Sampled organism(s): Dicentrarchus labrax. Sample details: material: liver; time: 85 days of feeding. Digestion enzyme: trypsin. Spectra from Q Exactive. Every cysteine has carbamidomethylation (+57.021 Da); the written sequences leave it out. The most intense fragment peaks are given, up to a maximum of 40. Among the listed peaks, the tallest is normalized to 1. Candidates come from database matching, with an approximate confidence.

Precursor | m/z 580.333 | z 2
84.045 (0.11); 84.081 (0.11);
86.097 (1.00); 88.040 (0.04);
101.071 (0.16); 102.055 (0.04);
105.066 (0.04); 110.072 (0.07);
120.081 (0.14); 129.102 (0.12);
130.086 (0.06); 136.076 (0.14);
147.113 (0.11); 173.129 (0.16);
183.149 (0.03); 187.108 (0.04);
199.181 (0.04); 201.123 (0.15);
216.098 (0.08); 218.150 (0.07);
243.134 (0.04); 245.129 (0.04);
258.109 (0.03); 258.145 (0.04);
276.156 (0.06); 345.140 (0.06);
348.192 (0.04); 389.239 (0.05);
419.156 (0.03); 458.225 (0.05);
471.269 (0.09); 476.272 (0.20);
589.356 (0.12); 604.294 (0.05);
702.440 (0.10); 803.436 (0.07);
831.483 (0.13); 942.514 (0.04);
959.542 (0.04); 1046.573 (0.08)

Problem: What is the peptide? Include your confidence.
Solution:
* ISQELLSLEK (0.99)

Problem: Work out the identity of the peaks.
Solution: 86.097 L/I immonium, 476.272 y(4), 173.129 a(2), 101.071 Q immonium, 201.123 b(2), 831.483 y(7), 589.356 y(5), 129.102 y(1)-H2O, 84.081 K-NH3 immonium, 147.113 y(1), 84.045 E-H2O immonium, 702.440 y(6), 471.269 y(8)-H2O++, 1046.573 y(9), 216.098 internal SQ, 130.086 y(1)-NH3, 345.140 internal SQE, 276.156 y(2), 389.239 y(3), 458.225 b(4), 942.514 y(8)-NH3, 959.542 y(8), 258.145 y(2)-H2O, 102.055 E immonium, 243.134 internal EL, 258.109 internal QE

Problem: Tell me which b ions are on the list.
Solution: b2 and b4.

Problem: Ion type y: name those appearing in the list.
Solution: y1, y2, y3, y4, y5, y6, y7, y8 and y9.

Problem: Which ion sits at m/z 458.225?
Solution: m/z 458.225 represents b(4), namely the first 4 residues (ISQE), charge 1+.